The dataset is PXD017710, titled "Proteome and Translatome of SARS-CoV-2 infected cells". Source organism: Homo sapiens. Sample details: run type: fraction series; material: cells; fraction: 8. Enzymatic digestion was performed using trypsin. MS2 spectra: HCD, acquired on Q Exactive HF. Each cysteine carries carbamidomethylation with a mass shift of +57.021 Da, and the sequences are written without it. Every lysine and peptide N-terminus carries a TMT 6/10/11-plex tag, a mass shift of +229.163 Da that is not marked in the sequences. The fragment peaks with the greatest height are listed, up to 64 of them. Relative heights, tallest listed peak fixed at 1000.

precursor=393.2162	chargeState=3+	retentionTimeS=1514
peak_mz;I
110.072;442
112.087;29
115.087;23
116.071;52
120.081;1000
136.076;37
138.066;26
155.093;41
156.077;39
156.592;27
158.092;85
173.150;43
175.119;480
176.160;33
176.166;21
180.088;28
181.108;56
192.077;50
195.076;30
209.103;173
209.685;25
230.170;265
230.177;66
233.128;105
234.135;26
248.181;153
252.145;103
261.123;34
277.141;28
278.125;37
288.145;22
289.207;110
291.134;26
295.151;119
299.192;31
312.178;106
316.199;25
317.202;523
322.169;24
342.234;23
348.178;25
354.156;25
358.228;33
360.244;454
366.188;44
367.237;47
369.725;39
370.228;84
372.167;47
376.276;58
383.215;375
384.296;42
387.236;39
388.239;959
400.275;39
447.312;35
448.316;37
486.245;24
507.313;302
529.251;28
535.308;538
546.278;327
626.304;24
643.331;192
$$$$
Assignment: SAFPYAHR
How sure: 99%
Molecular formula: C52[13C]4H81N14[15N]O13 | Theoretical neutral mass: 1176.6243 Da | Precursor error: +2.1 ppm | Cleavages seen: 7 of 7 | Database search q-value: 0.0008 | From protein: Phosphopantothenate--cysteine ligase (PPCS, Q9HAB8) | Position in protein: 88-95 | Precursor neutral mass: 1176.627 Da
Fragment matches: 175.119 y(1) +R; 312.178 y(2) +H; 156.592 y(2)++; 383.215 y(3) +A; 546.278 y(4) +Y; 643.331 y(5) +P; 322.169 y(5)++; 317.202 b(1) +S; 388.239 b(2) +A; 535.308 b(3) +F; 158.092 y(1)-NH3; 295.151 y(2)-NH3; 366.188 y(3)-NH3; 529.251 y(4)-NH3; 626.304 y(5)-NH3; 370.228 b(2)-H2O; 289.207 a(1); 360.244 a(2); 507.313 a(3); 181.108 internal-AH-CO; 209.103 internal-AH; 233.128 internal-PY-CO; 261.123 internal-PY; 372.167 internal-YAH; 110.072 immonium H; 112.087 immonium R-NH3; 120.081 immonium F; 136.076 immonium Y; 230.170 tag ion